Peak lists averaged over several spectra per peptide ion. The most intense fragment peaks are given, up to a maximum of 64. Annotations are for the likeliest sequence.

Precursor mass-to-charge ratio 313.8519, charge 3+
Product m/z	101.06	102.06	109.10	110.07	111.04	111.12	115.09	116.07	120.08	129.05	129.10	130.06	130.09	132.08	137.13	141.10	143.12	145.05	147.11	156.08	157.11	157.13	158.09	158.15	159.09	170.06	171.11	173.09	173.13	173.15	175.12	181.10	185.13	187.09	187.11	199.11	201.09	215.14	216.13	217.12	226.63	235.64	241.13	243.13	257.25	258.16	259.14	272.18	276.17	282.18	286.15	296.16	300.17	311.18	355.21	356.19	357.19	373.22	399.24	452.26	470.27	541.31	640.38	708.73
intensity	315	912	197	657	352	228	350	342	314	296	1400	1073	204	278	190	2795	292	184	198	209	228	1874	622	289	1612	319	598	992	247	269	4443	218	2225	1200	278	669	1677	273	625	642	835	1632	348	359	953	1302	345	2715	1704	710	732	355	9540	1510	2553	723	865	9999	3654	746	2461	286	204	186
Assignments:
175.12: y1
276.17: y2
373.22: y3
235.64: y4^2
541.31: y5
640.38: y6
300.17: b2
399.24: b3
470.27: b4
157.11: y1-H2O
158.09: y1-NH3
258.16: y2-H2O
259.14: y2-NH3
355.21: y3-H2O
356.19: y3-NH3
226.63: y4-H2O^2
452.26: b4-H2O
272.18: a2
143.12: int VA-CO
171.11: int VA
181.10: int PT-H2O
199.11: int PT
286.15: int WV
296.16: int PPT
357.19: int WVA
159.09: Imm-W
Rank 1: LWVAPPTR (prob. 0.99)
Modified residues: none; Calculated mass: 938.5338 Da; Backbone bonds with an ion: 6 of 7; Taxon: Escherichia coli

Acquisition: Material from Escherichia coli was analysed. Ion dissociation was performed by HCD.